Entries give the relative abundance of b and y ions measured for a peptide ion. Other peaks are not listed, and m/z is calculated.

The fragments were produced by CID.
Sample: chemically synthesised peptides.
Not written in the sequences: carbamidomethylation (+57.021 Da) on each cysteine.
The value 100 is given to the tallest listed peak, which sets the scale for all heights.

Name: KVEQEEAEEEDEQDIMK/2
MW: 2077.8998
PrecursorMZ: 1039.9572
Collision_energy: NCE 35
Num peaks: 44
357.213 9 b3+
391.237 16 y3+
485.272 4 b4+
504.221 1 y8++
506.264 14 y4+
568.742 3 y9++
601.265 4 b10++
614.314 11 b5+
633.264 2 y10++
634.323 23 y5+
658.778 3 b11++
668.782 7 y11++
723.299 4 b12++
733.304 2 y12++
743.357 34 b6+
763.365 58 y6+
787.329 3 b13++
797.825 12 y13++
814.394 31 b7+
844.842 13 b14++
861.854 7 y14++
878.392 47 y7+
901.384 6 b15++
926.375 14 y15++
943.437 63 b8+
966.904 15 b16++
975.910 20 y16++
1007.435 54 y8+
1072.479 36 b9+
1136.478 90 y9+
1201.522 37 b10+
1265.520 63 y10+
1316.549 79 b11+
1336.557 100 y11+
1445.591 35 b12+
1465.600 60 y12+
1573.650 13 b13+
1594.642 38 y13+
1688.677 49 b14+
1722.701 16 y14+
1801.761 41 b15+
1851.744 24 y15+
1932.802 21 b16+
1950.812 12 y16+

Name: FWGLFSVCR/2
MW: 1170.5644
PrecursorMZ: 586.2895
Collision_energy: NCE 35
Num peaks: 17
175.119 6 y1+
261.129 2 y4++
334.155 46 b2+
335.150 14 y2+
391.176 25 b3+
434.218 14 y3+
504.261 27 b4+
512.755 10 y8++
521.250 43 y4+
651.329 23 b5+
668.318 68 y5+
738.361 8 b6+
781.403 12 y6+
837.429 8 b7+
838.424 100 y7+
997.460 9 b8+
1024.503 9 y8+

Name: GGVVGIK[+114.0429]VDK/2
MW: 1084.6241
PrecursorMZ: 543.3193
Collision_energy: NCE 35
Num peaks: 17
214.119 25 b3+
262.140 8 y2+
313.187 16 b4+
361.208 12 y3+
370.208 8 b5+
387.229 1 y6++
436.764 50 y7++
483.293 14 b6+
486.298 25 y8++
514.809 9 y9++
603.346 30 y4+
716.430 18 y5+
725.430 11 b7+
773.452 100 y6+
824.499 9 b8+
872.520 24 y7+
939.526 9 b9+

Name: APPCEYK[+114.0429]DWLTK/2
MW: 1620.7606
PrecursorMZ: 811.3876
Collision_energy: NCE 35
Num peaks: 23
248.160 2 y2+
361.245 3 y3+
426.181 2 b4+
534.280 3 y7++
547.324 23 y4+
555.223 4 b5+
598.801 1 y8++
662.351 9 y5+
678.816 3 y9++
718.286 9 b6+
727.343 84 y10++
738.335 3 b11++
775.869 100 y11++
904.489 7 y6+
960.424 6 b7+
1067.552 10 y7+
1075.451 14 b8+
1196.595 6 y8+
1261.531 3 b9+
1356.625 5 y9+
1374.615 7 b10+
1453.678 40 y10+
1475.662 4 b11+

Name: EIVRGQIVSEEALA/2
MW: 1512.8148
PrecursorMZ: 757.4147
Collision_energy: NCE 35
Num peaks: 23
342.202 1 b3+
398.737 2 b7++
403.219 2 y4+
498.303 5 b4+
532.261 2 y5+
555.325 2 b5+
556.309 2 b10++
619.293 10 y6+
620.830 23 b11++
636.351 2 y12++
656.349 100 b12++
683.383 7 b6+
712.891 97 b13++
718.362 9 y7+
796.468 15 b7+
831.446 3 y8+
895.536 41 b8+
982.568 8 b9+
1016.526 2 y10+
1111.611 7 b10+
1172.627 2 y11+
1240.653 7 b11+
1311.690 17 b12+

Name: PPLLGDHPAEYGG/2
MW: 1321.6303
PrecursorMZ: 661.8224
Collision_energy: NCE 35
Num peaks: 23
296.124 4 y3+
308.197 2 b3+
365.661 1 y7++
414.224 3 b8++
421.281 3 b4+
425.167 2 y4+
449.743 14 b9++
478.302 2 b5+
496.204 2 y5+
514.264 100 b10++
593.329 41 b6+
595.796 61 b11++
613.296 8 y12++
624.306 35 b12++
730.315 50 y7+
827.441 3 b8+
845.342 1 y8+
898.478 11 b9+
902.364 5 y9+
1015.448 4 y10+
1027.521 17 b10+
1128.532 2 y11+
1225.585 4 y12+

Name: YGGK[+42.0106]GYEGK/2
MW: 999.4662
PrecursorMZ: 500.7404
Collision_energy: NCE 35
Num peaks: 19
147.113 2 y1+
204.134 36 y2+
221.092 23 b2+
278.114 7 b3+
333.177 14 y3+
334.656 2 b6++
362.187 3 y6++
390.698 21 y7++
419.209 10 y8++
448.219 40 b4+
496.240 1 y4+
505.241 2 b5+
553.262 100 y5+
668.304 9 b6+
723.367 14 y6+
780.389 67 y7+
797.346 25 b7+
837.410 65 y8+
854.368 4 b8+

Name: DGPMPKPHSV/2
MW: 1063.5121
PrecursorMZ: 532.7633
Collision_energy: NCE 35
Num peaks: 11
205.118 4 y2+
270.108 11 b3+
401.149 5 b4+
430.708 11 b8++
439.230 6 y4+
446.739 10 y8++
474.224 15 b9++
475.250 100 y9++
664.378 32 y6+
795.418 2 y7+
860.408 7 b8+